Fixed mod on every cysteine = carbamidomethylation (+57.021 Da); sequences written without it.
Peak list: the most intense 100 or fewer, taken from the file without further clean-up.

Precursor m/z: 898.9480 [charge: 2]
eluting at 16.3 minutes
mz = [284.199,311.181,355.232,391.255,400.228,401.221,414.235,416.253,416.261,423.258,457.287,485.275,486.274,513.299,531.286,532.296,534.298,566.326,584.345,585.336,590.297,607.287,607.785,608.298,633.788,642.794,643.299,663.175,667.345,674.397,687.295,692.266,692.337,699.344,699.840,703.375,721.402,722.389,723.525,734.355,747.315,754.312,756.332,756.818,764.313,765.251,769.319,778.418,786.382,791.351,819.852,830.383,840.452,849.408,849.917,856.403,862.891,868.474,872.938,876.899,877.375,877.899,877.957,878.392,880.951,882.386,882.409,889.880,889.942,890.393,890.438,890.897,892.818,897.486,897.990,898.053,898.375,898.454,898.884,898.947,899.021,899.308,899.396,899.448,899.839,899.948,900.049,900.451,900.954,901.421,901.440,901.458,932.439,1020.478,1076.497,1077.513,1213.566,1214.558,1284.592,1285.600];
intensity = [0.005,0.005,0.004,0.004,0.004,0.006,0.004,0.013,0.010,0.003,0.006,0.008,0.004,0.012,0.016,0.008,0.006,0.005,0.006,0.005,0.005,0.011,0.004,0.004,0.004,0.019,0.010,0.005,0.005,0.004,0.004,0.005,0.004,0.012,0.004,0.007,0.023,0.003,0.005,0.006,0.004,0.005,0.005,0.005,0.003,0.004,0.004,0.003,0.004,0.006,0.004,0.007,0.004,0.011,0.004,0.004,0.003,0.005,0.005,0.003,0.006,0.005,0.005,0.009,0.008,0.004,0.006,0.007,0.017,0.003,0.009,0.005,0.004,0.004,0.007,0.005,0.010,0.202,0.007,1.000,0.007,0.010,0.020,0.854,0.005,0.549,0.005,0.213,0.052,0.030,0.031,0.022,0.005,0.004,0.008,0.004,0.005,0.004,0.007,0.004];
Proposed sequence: VGATAIAHGSTGAGN(+0.98)DQIR
Certainty: 0.98
PTMs: deamidation on N15; Theoretical neutral mass: 1795.8813 Da; Explained intensity: 34%; Residues the ladder does not order: G2-A5, T11-N15, Q17-R19
Explained peaks: y3 416.26 | b6 513.30 | y4 531.29 | b7-H2O 566.33 | b7 584.35 | y12(2+) 607.29 | y12(2+)+i 607.79 | y13-H2O(2+) 633.79 | y13(2+) 642.79 | y13(2+)+i 643.30 | y14(2+) 699.34 | y14(2+)+i 699.84 | b8-H2O 703.38 | b8 721.40 | b9 778.42 | y18(2+) 849.41 | precursor-H2O(2+) 889.94 | precursor-H2O(2+)+i 890.44 | precursor(2+) 898.95 | y9 932.44 | y11 1076.50 | y12 1213.57 | y13 1284.59 | y13+i 1285.60

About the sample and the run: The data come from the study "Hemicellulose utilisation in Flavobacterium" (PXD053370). The sample derives from Flavobacterium sp. F52. Experimental condition: strain: DSM2064 (UW101); material: whole cells; medium: minimal A medium with xyloglucan. Peptides were produced with trypsin as the protease. For these measurements the instrument was Orbitrap Fusion.